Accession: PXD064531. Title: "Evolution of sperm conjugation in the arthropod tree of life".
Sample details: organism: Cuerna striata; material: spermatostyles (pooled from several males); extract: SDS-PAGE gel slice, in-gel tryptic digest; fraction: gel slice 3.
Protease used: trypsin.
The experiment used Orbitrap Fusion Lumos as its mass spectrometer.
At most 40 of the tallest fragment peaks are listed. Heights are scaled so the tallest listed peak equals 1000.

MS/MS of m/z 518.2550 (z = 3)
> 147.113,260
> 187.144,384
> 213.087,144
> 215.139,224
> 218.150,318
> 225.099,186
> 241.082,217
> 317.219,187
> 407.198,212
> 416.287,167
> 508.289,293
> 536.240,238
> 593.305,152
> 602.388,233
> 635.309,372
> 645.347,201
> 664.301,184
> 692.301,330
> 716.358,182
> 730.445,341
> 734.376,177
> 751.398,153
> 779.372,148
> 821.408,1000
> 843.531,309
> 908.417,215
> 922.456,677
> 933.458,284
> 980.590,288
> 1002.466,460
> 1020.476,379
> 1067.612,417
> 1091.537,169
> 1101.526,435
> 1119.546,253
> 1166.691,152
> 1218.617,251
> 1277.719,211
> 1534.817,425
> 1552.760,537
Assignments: y(4) 508.289; y(5) +H 645.347; b(5) 593.305; b(7) +GE 779.372; b(8) +E 908.417; prec 1552.760
Peptide call: [Gln->pyro-Glu]-QRPIDGEEHYGIR
Assignment confidence: 90%
Close rivals: none in contention
PTMs: cyclisation to pyroglutamate on the N-terminus | Elemental formula: C67H101N21O22 | Calculated monoisotopic mass: 1551.7430 Da | Precursor neutral mass: 1551.743 Da
Apparently also in the isolation window: QEEVSHIQSVVVAK/3 at m/z 518.28, with y(1) 147.113; y(2) 218.150; y(3) 317.219; y(4) 416.287; y(6) 602.388; y(7) 730.445; y(8) 843.531; y(9) 980.590; y(11) 1166.691